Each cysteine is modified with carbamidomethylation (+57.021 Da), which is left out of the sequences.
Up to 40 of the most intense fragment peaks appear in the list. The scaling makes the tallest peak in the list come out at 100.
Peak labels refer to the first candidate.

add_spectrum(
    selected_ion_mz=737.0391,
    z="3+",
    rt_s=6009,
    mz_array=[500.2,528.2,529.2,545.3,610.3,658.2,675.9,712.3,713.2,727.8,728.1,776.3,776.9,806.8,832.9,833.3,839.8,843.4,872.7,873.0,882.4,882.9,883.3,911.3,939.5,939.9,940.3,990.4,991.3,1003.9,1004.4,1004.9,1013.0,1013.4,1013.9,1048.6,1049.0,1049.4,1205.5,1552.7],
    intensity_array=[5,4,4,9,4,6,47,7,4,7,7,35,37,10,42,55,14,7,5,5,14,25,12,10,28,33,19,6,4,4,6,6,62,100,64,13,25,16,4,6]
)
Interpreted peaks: 712.3 y6 | 843.4 y7 | 990.4 y8 | 728.1 y12^2 | 776.3 y13^2 | 833.3 y14^2 | 882.9 y15^2 | 939.9 y16^2 | 1013.4 y17^2 | 675.9 y17^3 | 1049.0 y18^2 | 658.2 b6 | 610.3 b11^2 | 1003.9 y17-H2O^2 | 528.2 b5-NH3 | 545.3 b5 or y9^2 | 713.2 y6 M+1 | 991.3 y8 M+1
Top hit: IAFNVIPHIDVFMEDGYTK
Est. probability: 0.99
Mods: none | Molecular formula: C103H153N23O29S | Calculated mass: 2208.0925 Da | Precursor mass error: +1.3 ppm | Cleavages seen: 10 of 18 | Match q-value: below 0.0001 | Observed mass: 2208.095 Da

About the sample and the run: The specimen is from Rhizobium cf. leguminosarum. Recorded for this sample: material: whole cell lysate; treatment: sulfoquinovose. The peptides result from digestion with trypsin. Spectra were acquired by CID fragmentation; the instrument was LTQ Orbitrap Elite. Low-resolution MS/MS; allow 0.5 m/z on fragment masses.